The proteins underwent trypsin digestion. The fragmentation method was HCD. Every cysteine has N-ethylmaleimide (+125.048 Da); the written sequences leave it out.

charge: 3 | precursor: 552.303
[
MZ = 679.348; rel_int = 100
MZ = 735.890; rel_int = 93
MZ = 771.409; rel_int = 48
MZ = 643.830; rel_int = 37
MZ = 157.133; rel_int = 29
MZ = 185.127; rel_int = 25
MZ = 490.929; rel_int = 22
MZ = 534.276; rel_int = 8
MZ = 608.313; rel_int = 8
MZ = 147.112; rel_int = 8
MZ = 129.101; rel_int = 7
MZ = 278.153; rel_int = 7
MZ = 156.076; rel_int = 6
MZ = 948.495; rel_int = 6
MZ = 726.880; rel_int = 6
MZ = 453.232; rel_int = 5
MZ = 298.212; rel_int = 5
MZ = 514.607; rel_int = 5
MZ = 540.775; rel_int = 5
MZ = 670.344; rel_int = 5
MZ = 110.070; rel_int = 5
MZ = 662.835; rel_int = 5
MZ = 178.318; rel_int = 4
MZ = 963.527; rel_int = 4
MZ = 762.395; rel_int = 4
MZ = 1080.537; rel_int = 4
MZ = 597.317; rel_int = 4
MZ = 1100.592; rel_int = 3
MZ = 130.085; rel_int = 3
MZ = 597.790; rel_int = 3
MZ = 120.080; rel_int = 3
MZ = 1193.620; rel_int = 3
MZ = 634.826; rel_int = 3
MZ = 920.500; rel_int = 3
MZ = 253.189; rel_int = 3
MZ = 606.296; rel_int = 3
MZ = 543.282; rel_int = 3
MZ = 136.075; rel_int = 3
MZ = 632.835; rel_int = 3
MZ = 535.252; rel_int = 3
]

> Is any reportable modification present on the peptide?
Negative.

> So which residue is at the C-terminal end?
Lysine, written K.

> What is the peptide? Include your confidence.
1) LAIAADHSLRESIMK: 0.99

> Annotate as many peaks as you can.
{"imm. H": 110.070, "y1-H2O": 129.101, "y1-NH3": 130.085, "y1": 147.112, "a2": 157.133, "b2": 185.127, "y2": 278.153, "b3": 298.212, "y12+++": 453.232, "y13+++": 490.929, "y14+++": 514.607, "y10++": 608.313, "b12++": 632.835, "y11-H2O++": 634.826, "y11++": 643.830, "y12-H2O++": 670.344, "y12++": 679.348, "y13-H2O++": 726.880, "y13++": 735.890, "y14-H2O++": 762.395, "y14++": 771.409, "y8": 963.527, "y9": 1100.592}